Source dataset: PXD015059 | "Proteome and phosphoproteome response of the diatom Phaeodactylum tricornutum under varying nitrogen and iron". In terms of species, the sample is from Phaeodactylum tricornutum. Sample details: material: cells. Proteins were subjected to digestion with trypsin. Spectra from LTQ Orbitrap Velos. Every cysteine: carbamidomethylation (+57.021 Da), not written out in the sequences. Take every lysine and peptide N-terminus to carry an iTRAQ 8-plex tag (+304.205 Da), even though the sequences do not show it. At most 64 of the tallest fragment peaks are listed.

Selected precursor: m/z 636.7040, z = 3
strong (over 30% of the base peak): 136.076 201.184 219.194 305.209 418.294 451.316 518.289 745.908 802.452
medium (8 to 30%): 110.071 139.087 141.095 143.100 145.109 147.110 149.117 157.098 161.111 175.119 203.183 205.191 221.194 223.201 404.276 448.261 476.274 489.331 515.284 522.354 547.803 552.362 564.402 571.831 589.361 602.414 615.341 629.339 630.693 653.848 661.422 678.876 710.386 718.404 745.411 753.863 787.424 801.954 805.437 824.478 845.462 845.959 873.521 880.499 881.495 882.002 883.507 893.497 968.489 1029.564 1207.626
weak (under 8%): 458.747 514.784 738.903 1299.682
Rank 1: no confident match
Neutral mass: 1907.090 Da